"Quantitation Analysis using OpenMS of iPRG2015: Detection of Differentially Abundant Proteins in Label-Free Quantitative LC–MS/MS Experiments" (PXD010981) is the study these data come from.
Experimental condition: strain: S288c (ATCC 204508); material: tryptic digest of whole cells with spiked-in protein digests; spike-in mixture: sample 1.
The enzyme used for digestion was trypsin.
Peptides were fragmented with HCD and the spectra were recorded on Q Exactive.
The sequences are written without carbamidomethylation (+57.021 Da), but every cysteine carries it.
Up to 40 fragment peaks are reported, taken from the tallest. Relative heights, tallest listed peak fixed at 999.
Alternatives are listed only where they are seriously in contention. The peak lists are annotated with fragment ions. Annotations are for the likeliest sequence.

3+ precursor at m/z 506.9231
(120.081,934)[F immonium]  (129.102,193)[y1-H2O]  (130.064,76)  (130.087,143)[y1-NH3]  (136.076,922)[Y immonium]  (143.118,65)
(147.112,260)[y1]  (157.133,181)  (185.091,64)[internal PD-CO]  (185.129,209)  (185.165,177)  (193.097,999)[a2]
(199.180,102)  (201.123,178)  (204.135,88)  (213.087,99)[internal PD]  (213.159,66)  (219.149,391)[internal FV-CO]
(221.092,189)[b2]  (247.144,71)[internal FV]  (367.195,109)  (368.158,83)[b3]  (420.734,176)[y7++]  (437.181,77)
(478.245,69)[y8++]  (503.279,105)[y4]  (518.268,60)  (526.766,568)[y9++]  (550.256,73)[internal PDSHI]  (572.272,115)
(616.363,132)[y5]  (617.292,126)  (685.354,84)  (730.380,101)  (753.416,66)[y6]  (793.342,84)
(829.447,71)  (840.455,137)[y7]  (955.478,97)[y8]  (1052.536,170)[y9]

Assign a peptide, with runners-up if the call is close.
GYFVPDSHIENLK
Reliability: 0.99

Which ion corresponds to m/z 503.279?
It is y4 at m/z 503.279: the last 4 residues (ENLK), charge 1+.

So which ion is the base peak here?
The m/z 193.097 peak is a2, meaning the first 2 residues (GY), charge 1+, minus CO.